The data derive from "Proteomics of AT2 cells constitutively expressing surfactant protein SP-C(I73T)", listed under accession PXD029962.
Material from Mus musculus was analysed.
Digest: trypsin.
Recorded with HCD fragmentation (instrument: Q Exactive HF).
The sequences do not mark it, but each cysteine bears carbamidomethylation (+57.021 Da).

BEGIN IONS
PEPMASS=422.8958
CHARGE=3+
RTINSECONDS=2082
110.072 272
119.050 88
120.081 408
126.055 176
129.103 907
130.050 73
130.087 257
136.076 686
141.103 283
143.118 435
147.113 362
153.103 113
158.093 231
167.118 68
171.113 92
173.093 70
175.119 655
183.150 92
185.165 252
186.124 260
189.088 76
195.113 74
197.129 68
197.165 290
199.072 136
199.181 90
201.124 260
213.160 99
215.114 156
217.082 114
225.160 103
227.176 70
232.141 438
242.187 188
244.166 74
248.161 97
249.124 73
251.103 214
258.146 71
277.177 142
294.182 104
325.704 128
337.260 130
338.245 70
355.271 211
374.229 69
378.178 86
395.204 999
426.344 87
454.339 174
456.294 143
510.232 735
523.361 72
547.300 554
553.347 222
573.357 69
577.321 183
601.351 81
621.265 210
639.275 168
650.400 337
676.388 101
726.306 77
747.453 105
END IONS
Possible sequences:
#1 KLLVSSEDYGR [0.99]
PTMs: none | Chemical formula: C55H91N15O19 | Precursor error: +3.2 ppm | Explained intensity: 40% | Bonds covered: 9 of 10 | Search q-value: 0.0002 | Protein's organism: Mus musculus | Measured neutral mass: 1265.666 Da
Fragment annotation:
y_3	395.204
y_4	510.232
imm. Y	136.076
y_1	175.119
y_2	232.141
y_1-NH3	158.093
b_3	355.271
y_5-H2O	621.265
b_2	242.187
b_4	454.339
y_5	639.275
y_2-NH3	215.114
b_3-H2O	337.260
b_2-NH3	225.160
a_4	426.344
y_3-NH3	378.178
y_6	726.306
b_5-H2O	523.361
b_3-NH3	338.245